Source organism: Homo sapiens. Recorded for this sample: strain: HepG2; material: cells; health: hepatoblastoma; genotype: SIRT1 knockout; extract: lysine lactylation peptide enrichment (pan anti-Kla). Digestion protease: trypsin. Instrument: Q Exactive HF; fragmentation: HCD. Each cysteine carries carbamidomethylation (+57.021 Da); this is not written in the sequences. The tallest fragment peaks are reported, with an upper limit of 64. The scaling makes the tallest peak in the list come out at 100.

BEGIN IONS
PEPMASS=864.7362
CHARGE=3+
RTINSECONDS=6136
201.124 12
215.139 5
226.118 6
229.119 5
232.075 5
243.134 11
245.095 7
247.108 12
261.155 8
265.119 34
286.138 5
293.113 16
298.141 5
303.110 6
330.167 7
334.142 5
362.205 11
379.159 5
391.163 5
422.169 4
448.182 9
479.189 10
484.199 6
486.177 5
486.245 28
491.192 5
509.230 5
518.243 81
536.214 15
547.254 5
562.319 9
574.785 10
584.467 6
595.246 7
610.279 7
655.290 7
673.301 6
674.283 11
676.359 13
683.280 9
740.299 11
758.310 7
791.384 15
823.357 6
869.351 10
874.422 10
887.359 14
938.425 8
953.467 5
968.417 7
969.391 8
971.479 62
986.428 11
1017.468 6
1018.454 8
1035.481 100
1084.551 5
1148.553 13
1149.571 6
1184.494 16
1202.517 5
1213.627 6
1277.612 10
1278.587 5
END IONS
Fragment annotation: 261.16 -> y2 | 362.21 -> y3 | 562.32 -> y4 | 676.36 -> y5 | 791.38 -> y6 | 938.43 -> y7 | 1035.48 -> y8 | 518.24 -> y8(2+) | 1148.55 -> y9 | 574.79 -> y9(2+) | 1277.61 -> y10 | 293.11 -> b2 | 758.31 -> b7 | 887.36 -> b8 | 986.43 -> b9 | 1202.52 -> b11 | 330.17 -> y5-17(2+) | 874.42 -> y7-64 | 971.48 -> y8-64 | 1017.47 -> y8-18 | 1018.45 -> y8-17 | 486.25 -> y8-64(2+) | 509.23 -> y8-18(2+) | 422.17 -> b3-18 | 479.19 -> b4-18 | 536.21 -> b5-18 | 683.28 -> b6-18 | 740.30 -> b7-18 | 869.35 -> b8-18 | 968.42 -> b9-18 | 1184.49 -> b11-18 | 265.12 -> a2 | 201.12 -> int SI | 215.14 -> int IE-28 | 229.12 -> int EV | 243.13 -> int IE | 245.10 -> int PM[Oxidation] | 286.14 -> int GEV | 334.14 -> int FGE | 391.16 -> int GFGE | 674.28 -> int PM[Oxidation]DNK[Lactyl]
Interpretation: EYFGGFGEVESIELPM[Oxidation]DNK[Lactyl]TNK
How sure: 75%
Lower-ranked matches: another sequence or form, probability 25%
Precursor neutral mass: 2591.187 Da